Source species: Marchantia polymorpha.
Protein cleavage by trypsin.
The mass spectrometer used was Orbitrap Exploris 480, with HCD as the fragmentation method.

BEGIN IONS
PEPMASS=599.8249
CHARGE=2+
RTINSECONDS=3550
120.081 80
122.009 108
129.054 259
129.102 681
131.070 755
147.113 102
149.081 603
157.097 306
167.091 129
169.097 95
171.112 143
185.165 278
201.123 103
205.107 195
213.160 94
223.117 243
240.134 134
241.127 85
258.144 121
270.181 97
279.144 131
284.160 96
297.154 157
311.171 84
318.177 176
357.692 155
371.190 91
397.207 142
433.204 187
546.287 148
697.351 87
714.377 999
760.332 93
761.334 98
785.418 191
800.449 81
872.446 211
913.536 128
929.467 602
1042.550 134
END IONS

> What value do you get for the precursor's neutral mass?
The expression (m/z − 1.00728) × 2 evaluates to 1197.635 Da.

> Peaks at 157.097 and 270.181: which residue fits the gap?
gap=113.084; residue=leucine or isoleucine (L/I); residue mass=113.084

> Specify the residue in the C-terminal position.
Residue: lysine (K).

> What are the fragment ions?
129.102 a2, 147.113 y1, 157.097 b2, 169.097 int AP, 171.112 int LG, 185.165 int VL-CO, 213.160 int VL, 240.134 int APA, 258.144 int LGS, 270.181 b3, 318.177 y3, 357.692 y7^2, 397.207 int PALD, 433.204 y4, 546.287 y5, 697.351 y7-NH3, 714.377 y7, 785.418 y8, 872.446 y9, 929.467 y10, 1042.550 y11

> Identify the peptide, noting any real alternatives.
GVLGSAPALDGNK - 0.99

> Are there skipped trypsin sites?
There are none.